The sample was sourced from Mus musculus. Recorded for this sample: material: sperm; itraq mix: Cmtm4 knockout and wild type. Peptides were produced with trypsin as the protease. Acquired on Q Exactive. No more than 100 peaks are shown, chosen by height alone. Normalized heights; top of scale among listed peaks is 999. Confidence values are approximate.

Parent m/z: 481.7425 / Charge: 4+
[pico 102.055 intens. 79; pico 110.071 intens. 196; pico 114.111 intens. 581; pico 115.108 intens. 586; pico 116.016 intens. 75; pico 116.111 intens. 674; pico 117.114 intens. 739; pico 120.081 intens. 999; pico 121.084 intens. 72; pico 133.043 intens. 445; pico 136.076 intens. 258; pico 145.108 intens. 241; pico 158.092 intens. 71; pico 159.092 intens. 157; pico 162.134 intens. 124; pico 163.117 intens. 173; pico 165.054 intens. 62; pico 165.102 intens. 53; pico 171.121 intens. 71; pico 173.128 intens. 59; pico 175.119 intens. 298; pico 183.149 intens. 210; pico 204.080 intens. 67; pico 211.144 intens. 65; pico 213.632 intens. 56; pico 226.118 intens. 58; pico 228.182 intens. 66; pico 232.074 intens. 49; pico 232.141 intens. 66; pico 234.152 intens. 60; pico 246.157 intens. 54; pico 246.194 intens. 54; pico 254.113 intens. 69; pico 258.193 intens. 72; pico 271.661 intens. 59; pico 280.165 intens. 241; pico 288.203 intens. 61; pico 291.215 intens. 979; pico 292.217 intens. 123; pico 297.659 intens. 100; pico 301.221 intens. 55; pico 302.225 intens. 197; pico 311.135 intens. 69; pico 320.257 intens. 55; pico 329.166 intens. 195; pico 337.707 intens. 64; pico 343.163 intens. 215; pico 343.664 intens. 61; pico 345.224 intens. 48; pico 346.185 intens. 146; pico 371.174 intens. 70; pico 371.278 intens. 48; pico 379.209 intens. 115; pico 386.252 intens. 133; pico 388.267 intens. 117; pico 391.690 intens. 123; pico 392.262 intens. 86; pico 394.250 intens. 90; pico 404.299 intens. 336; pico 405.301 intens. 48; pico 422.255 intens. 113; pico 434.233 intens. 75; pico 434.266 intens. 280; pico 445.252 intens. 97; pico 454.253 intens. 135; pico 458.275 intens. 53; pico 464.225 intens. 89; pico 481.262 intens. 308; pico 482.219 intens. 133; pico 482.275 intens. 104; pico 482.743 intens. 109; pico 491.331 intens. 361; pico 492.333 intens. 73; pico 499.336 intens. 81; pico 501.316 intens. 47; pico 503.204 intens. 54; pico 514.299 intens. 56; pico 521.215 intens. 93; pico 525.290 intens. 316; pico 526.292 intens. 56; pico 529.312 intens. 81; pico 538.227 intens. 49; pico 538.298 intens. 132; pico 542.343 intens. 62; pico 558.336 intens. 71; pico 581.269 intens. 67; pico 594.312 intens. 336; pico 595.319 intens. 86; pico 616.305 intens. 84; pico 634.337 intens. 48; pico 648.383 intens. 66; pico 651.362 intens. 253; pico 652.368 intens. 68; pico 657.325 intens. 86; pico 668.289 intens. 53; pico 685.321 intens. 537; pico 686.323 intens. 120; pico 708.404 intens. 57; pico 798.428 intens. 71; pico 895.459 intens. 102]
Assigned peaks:
291.215	y1+ +K(itraq4)
404.299	y2+ +L
491.331	y3+ +S
651.362	y4+ +C(cam)
798.428	y5+ +F
454.253	b3+ +(itraq4)-HTA
525.290	b4+ +A
685.321	b5+ +C(cam)
343.163	b5++
391.690	b6++ +P
895.459	b7+ +L
634.337	y4-NH3+
657.325	a5+
371.174	internal-C(cam)PL
110.071	imm(H)
120.081	imm(F)
133.043	imm(C(cam))
145.108	whole tag
114.111	reporter ion
115.108	reporter ion
116.111	reporter ion
117.114	reporter ion
121.084	imm(F) isotope
292.217	y1+ isotope
343.664	b5++ isotope
405.301	y2+ isotope
492.333	y3+ isotope
526.292	b4+ isotope
652.368	y4+ isotope
686.323	b5+ isotope
ID: (itraq4)-HTAAC(cam)PLC(cam)AFC(cam)SLK(itraq4) (0.99)
Elemental formula: C77[13C]6H134N22[15N]2O22S3 | Calculated monoisotopic mass: 1922.9409 Da | Precursor error: +0.0 ppm | Matched intensity: 55% | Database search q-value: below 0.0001 | From protein: Acrosin-binding protein (Acrbp, Q3V140) | Location: 365-378 | Taxon: Mus musculus | Measured neutral mass: 1922.941 Da | Residues whose order the peaks leave open: H1-A3, C8-A9